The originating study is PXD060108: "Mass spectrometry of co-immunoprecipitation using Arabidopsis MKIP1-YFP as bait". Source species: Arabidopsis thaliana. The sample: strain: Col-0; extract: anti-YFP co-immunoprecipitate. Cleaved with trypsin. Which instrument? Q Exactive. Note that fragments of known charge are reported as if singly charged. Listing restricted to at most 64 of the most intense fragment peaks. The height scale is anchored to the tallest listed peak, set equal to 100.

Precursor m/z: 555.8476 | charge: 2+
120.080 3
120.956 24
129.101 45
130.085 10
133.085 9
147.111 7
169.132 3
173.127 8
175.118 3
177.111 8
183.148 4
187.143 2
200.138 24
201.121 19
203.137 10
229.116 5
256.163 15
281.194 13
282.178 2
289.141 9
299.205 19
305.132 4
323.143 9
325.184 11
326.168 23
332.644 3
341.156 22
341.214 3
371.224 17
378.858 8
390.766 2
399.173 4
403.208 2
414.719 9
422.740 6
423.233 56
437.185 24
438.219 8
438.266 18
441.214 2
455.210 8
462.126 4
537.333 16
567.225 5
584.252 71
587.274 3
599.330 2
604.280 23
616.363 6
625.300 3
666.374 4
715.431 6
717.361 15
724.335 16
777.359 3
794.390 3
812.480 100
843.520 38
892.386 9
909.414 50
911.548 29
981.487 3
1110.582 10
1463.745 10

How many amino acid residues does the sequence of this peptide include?
The peptide is 10 residues long.

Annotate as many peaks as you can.
147.111 -> y1 +K, 616.363 -> y5, 715.431 -> y6 +V, 812.480 -> y7 +P, 911.548 -> y8 +V, 200.138 -> b2 +AK, 299.205 -> b3 +V, 129.101 -> y1-18, 130.085 -> y1-17, 599.330 -> y5-17, 281.194 -> b3-18, 282.178 -> b3-17, 325.184 -> internal PVQ, 341.214 -> internal VQL, 438.266 -> internal PVQL, 537.333 -> internal PVQLV, 666.374 -> internal PVQLVE

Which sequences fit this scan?
AKVPVQLVEK (0.99)

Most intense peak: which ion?
The signal at m/z 812.480 corresponds to y7, namely the last 7 residues (PVQLVEK), charge 1+.

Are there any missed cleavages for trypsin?
The chain stayed uncut after K2, which makes 1.